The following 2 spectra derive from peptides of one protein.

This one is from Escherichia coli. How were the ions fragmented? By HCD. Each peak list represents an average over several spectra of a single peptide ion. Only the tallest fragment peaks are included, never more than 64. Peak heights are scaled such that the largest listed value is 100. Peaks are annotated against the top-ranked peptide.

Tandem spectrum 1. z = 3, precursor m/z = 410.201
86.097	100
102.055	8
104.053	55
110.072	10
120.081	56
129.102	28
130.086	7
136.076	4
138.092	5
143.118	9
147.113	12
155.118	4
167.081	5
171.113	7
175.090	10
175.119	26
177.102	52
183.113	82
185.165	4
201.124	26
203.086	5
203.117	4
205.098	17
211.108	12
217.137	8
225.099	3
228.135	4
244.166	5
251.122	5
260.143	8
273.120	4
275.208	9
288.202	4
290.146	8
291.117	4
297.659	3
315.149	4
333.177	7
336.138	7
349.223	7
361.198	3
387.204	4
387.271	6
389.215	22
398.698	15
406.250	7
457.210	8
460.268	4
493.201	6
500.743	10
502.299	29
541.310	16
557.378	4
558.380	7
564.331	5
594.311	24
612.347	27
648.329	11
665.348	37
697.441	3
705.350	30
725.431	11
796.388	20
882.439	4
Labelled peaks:
m/z 147.113: y(1)
m/z 275.208: y(2)
m/z 406.250: y(3)
m/z 594.311: y(5)
m/z 297.659: y(5)^2
m/z 665.348: y(6)
m/z 333.177: y(6)^2
m/z 796.388: y(7)
m/z 398.698: y(7)^2
m/z 500.743: y(9)^2
m/z 129.102: y(1)-H2O
m/z 130.086: y(1)-NH3
m/z 211.108: b(2)-H2O
m/z 102.055: a(1)
m/z 201.124: a(2)
m/z 336.138: int(GFM)
m/z 104.053: imm(M)
m/z 120.081: imm(F)
Rank 1: EVGFMAGMMKK
Certainty: secure

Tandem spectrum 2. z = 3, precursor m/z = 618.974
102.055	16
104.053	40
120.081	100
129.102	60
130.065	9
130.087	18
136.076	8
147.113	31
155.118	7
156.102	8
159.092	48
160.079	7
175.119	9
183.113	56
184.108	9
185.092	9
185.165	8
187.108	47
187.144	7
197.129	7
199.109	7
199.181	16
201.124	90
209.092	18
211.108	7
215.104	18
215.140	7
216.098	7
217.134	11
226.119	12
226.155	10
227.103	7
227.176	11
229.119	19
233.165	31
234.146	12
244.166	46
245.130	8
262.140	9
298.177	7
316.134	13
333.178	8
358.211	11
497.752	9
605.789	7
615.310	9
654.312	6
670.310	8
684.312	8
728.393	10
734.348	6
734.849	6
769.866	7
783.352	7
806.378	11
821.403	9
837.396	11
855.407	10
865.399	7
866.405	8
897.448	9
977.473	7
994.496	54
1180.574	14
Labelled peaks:
m/z 147.113: y(1)
m/z 244.166: y(2)
m/z 358.211: y(3)
m/z 897.448: y(7)
m/z 994.496: y(8)
m/z 497.752: y(8)^2
m/z 1180.574: y(9)
m/z 229.119: b(2)
m/z 129.102: y(1)-H2O
m/z 130.087: y(1)-NH3
m/z 226.155: y(2)-H2O
m/z 977.473: y(8)-NH3
m/z 211.108: b(2)-H2O
m/z 102.055: a(1)
m/z 201.124: a(2)
m/z 187.144: int(TL-CO)
m/z 197.129: int(TL-H2O)
m/z 215.140: int(TL)
m/z 217.134: int(PF-CO)
m/z 245.130: int(PF)
m/z 104.053: imm(M)
m/z 120.081: imm(F)
m/z 159.092: imm(W)
Rank 1: EVMTTLWPFLEQNPK and a sodium ion in place of a proton (+21.982 Da), position not fixed by the fragments
Certainty: secure

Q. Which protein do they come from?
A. NADP-specific glutamate dehydrogenase (gdhA, P00370).

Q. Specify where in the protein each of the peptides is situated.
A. EVMTTLWPFLEQNPK (30-44), EVGFMAGMMKK (175-185).

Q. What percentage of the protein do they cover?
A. 6% of the protein: 26 of 447 residues.